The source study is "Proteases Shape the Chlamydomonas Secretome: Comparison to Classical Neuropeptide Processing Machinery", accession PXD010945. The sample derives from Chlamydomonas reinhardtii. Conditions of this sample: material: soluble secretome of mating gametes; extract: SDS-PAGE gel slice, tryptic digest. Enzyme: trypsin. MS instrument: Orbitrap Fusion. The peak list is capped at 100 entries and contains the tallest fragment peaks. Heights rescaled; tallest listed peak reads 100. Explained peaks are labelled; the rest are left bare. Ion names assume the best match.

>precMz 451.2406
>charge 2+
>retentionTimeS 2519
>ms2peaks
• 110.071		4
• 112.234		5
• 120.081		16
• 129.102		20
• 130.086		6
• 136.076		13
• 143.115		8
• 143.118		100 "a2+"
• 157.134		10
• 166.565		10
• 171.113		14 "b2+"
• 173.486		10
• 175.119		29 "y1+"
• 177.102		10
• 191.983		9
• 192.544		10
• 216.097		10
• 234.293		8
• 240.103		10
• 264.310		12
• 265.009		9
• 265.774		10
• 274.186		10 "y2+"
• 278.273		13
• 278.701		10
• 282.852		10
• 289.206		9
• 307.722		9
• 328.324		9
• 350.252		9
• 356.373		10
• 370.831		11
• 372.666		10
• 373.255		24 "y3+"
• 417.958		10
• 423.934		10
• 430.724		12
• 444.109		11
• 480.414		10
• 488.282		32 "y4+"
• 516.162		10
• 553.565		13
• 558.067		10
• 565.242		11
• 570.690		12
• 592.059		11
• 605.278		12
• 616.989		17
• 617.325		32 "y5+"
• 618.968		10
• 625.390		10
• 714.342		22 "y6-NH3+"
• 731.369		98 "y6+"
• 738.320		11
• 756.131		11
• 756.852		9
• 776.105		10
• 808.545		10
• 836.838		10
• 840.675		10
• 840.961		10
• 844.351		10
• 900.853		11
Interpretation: GLNEDVVR (prob. 0.99)
Elemental formula: C37H64N12O14
Precursor mass error: +0.2 ppm
Intensity explained: 39%
Protein: Iron-sulfur cluster assembly protein (CHLRE_15g643600v5, A0A2K3CWZ1)
Residues: 81-88
Measured neutral mass: 900.467 Da
Stretches of unproven order: G1-L2